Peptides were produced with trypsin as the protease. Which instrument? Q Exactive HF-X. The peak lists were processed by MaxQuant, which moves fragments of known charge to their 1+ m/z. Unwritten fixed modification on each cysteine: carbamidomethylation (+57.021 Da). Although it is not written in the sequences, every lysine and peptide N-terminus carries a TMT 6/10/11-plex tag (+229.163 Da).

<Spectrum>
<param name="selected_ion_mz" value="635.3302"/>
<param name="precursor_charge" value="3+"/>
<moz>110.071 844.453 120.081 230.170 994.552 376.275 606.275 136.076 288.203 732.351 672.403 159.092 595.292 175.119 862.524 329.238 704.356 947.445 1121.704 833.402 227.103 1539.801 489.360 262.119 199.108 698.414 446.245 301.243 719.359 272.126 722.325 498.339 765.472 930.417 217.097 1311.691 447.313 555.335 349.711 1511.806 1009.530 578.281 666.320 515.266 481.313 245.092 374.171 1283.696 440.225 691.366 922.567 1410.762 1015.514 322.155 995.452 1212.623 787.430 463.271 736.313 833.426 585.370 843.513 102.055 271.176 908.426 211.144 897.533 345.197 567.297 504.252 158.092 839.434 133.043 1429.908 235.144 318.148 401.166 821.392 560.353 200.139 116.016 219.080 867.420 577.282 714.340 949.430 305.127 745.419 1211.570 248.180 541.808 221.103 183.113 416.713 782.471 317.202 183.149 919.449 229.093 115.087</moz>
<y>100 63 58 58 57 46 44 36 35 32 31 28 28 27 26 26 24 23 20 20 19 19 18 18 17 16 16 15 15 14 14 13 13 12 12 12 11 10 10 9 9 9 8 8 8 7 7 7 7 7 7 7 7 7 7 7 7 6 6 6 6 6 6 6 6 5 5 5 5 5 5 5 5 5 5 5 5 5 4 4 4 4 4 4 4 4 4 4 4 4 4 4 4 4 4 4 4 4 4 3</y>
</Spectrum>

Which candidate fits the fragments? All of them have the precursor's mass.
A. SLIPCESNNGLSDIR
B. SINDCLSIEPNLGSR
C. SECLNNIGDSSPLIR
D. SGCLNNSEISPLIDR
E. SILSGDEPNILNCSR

The peptide is SECLNNIGDSSPLIR (C). Matches among the b and y ions: 3 for A, 2 for B, 13 for C, 2 for D and 2 for E.

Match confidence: 0.99
Assigned peaks: 102.06: Imm-E; 133.04: Imm-C(cam); 158.09: y1-NH3; 175.12: y1; 230.17: intact tag; 271.18: y2-NH3; 272.13: internal SSP; 288.20: y2; 317.20: b1; 446.25: b2; 481.31: y4-NH3; 498.34: y4; 578.28: a3; 585.37: y5; 606.28: b3; 672.40: y6; 691.37: a4; 719.36: b4; 787.43: y7; 833.40: b5; 844.45: y8; 919.45: a6; 930.42: b6-NH3; 947.45: b6